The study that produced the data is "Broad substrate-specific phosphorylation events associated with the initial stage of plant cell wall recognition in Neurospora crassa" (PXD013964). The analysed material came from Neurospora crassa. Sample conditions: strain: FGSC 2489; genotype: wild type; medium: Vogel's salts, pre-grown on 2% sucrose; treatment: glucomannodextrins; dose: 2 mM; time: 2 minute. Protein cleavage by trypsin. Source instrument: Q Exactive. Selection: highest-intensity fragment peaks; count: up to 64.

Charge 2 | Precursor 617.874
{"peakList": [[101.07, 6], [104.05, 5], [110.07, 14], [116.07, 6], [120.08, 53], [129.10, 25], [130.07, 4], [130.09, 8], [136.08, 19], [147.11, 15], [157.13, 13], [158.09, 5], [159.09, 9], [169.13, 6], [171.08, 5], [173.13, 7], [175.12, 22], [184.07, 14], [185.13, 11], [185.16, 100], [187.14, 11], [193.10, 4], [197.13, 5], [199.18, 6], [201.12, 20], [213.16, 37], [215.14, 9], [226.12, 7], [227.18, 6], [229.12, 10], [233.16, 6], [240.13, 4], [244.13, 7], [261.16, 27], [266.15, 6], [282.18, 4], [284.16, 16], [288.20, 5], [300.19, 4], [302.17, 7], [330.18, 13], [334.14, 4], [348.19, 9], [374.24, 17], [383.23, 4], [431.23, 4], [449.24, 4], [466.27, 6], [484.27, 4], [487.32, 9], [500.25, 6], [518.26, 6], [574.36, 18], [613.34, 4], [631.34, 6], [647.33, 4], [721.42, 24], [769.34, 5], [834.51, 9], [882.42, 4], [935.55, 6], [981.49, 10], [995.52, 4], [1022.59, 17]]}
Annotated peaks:
147.11,y1+ +K
261.16,y2+ +N
374.24,y3+ +L
487.32,y4+ +L
574.36,y5+ +S
721.42,y6+ +F
834.51,y7+ +L
935.55,y8+ +T
1022.59,y9+ +S
213.16,b2+ +VL
300.19,b3+ +S
129.10,y1-H2O+
130.09,y1-NH3+
244.13,y2-NH3+
282.18,b3-H2O+
383.23,b4-H2O+
185.16,a2+
173.13,int(LS-CO)
187.14,int(TL-CO)
197.13,int(TL-H2O)
199.18,int(LL-CO)
201.12,int(LS)
215.14,int(TL)
227.18,int(LL)
284.16,int(LST-H2O)
302.17,int(LST)
330.18,int(LFS-H2O)
348.19,int(LFS)
449.24,int(STLF)
120.08,imm F
Proposed peptides:
- VLSTLFSLLNK - 99%
Modified residues: none; Share of listed intensity explained: 66%; Order not fixed by the main ion series: V1-L2